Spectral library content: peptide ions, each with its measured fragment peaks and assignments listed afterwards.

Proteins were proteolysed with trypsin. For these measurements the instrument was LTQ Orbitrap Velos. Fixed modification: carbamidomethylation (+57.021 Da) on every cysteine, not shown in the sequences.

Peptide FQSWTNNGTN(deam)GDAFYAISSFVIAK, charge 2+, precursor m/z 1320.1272
120.081 53 imm. F
141.531 10
147.113 23 y1+
159.092 18 imm. W
165.104 21
200.249 12
216.097 13 internal QS
218.150 48 y2+
226.878 10
229.443 10
259.108 14 b2-NH3+
274.119 27 internal SW
276.134 95 b2+
304.130 14
328.129 22
331.235 84 y3+
345.154 40 b3-H2O+
363.166 53 b3+
421.208 21 internal SSFV
430.302 40 y4+
503.244 20
531.240 21 b4-H2O+
534.288 14
570.856 10
577.368 19 y5+
605.322 15
656.102 12
664.409 25 y6+
751.435 100 y7+
843.335 10
854.174 11
864.523 46 y8+
935.560 57 y9+
1098.622 55 y10+
1099.612 28
1159.753 12
1175.509 12
1234.478 16
1238.002 13
1245.661 26
1246.692 13
1297.492 12
1316.714 24 y12+
1317.698 16
1334.695 11
1403.527 16
1409.981 10
1432.760 16
1452.677 12
1484.707 13
1485.342 25
1485.914 24
1486.474 15
1488.781 46 y14+
1490.759 16
1515.284 26
1517.870 14
1603.806 35 y15+
1614.343 14
1621.120 12
1704.838 13 y16+
1761.865 16 y17+
1762.870 19 y17+ 13C
1916.387 15
Probability: 0.98